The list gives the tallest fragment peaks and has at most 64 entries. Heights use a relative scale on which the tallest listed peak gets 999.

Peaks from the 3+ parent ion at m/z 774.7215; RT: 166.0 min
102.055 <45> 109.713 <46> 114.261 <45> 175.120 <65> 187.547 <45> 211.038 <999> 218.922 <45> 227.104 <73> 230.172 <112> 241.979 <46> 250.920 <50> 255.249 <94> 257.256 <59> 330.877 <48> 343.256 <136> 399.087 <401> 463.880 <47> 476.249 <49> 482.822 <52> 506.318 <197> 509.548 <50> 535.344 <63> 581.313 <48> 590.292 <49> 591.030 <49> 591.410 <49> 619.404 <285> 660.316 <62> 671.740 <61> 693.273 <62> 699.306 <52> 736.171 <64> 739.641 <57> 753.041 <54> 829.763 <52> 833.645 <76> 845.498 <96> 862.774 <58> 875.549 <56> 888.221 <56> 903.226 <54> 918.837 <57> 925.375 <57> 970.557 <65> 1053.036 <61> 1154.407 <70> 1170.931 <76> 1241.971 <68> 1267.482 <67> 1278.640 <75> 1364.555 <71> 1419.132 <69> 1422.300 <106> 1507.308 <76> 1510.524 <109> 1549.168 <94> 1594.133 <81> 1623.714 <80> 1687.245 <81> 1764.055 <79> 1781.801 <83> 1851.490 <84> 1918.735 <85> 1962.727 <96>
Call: [TMT6plex]-IYIPELEEC[Carbamidomethyl]ENLNATER
Reliability: 99%
Monoisotopic mass: 2321.1412 Da
Bonds covered: 7 of 16
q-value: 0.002
Precursor neutral mass: 2321.143 Da
Residues whose order the peaks leave open: P4-E5, L6-L12, A14-E16
Fragment ions:
E immonium: 102.055
y1: 175.120
intact tag: 230.172
b1: 343.256
y4: 476.249
b2: 506.318
y5: 590.292
a3: 591.410
b3: 619.404
b5: 845.498

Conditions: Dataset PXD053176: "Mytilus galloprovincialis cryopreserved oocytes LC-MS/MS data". Taxonomy: Mytilus galloprovincialis. Sample conditions: material: oocytes; multiplexed conditions: seawater control, DMSO 1.5 M, ethylene glycol 1.5 M, each cryoprotectant with flash freezing or monitored slow freezing; fraction: 2. Cleaved with trypsin. Data acquired on LTQ Orbitrap Elite.